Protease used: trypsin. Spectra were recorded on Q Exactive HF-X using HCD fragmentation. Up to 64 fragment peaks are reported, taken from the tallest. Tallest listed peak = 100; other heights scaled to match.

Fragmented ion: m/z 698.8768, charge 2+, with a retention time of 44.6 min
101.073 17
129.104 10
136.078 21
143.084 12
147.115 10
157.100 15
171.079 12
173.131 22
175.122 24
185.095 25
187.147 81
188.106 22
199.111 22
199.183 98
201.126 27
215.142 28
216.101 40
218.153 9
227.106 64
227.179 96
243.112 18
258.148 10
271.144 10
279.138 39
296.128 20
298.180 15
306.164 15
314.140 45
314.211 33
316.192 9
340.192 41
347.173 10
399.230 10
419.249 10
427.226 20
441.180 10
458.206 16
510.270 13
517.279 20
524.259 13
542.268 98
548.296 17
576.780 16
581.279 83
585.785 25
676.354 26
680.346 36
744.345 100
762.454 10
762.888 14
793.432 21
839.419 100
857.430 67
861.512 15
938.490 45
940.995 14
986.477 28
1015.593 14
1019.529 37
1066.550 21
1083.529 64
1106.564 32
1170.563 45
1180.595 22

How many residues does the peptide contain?
12 residues.

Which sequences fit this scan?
{"LLSPELYGTM(ox)TR": "very likely"}

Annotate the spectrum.
imm. Y = 136.078, int. SP-CO = 157.100, int. LS-CO = 173.131, y1 = 175.122, int. SP = 185.095, int. PE-CO = 199.111, a2 = 199.183, int. LS = 201.126, int. PE = 227.106, b2 = 227.179, int. SPE-H2O = 296.128, int. LSP = 298.180, int. SPE = 314.140, b3 = 314.211, int. PEL = 340.192, int. LSPE = 427.226, y9-CH4SO^2 = 510.270, y5-CH4SO = 517.279, y4 = 524.259, y9^2 = 542.268, y10-H2O^2 = 576.780, y5 = 581.279, y10^2 = 585.785, y6-CH4SO = 680.346, y6 = 744.345, y7-CH4SO = 793.432, y7-H2O = 839.419, y7 = 857.430, y8 = 986.477, y9-CH4SO = 1019.529, y9 = 1083.529, y10-CH4SO = 1106.564, y10 = 1170.563
Probable co-eluting peptide: NTNQVYQEIMR, 2+, precursor 698.35. Ions: b2 = 216.101, y2 = 306.164, y3 = 419.249, b4 = 458.206, y4 = 548.296, y5 = 676.354, y7 = 938.490, y8 = 1066.550, y9 = 1180.595